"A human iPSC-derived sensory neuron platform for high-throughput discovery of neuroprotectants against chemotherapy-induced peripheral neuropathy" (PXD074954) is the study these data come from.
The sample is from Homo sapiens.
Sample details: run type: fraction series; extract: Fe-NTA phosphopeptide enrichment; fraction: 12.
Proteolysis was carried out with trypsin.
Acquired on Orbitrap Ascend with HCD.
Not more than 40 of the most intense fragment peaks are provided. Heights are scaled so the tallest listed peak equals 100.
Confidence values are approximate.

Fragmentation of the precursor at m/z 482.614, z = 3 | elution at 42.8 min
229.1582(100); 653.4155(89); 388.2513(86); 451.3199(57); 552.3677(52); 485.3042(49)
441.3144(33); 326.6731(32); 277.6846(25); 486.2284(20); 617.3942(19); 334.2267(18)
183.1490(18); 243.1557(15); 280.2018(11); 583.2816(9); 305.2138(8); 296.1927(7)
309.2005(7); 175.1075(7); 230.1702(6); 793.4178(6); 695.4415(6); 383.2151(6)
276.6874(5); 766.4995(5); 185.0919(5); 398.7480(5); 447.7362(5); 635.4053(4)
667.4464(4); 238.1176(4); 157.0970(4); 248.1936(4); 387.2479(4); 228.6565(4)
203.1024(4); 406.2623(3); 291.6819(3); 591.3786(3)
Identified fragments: [(451.3199, "y(1)"), (552.3677, "y(2)"), (276.6874, "y(2)^2"), (653.4155, "y(3)"), (766.4995, "y(4)"), (486.2284, "b(1)"), (583.2816, "b(2)"), (793.4178, "b(4)"), (635.4053, "y(3)-H2O"), (485.3042, "b(2)-H3PO4"), (695.4415, "b(4)-H3PO4"), (175.1075, "internal TT-CO"), (185.0919, "internal TT-H2O"), (203.1024, "internal TT"), (305.2138, "intact tag")]
Candidate: [TMTpro]-T[Phospho]PPITTK[TMTpro]
Confidence in the match: 0.99
Modifications: a TMTpro tag on the N-terminus, phosphorylation on T1 and a TMTpro tag on K7 | Formula: C50[13C]14H111N10[15N]4O20P | Monoisotopic mass: 1444.8188 Da | Explained intensity: 44% | Bonds covered: 6 of 6 | Protein match: Zinc finger CCCH domain-containing protein 13 (ZC3H13, Q5T200) | Location: 1033-1039 | Taxon: Homo sapiens | Observed mass: 1444.820 Da | Stretches of unproven order: none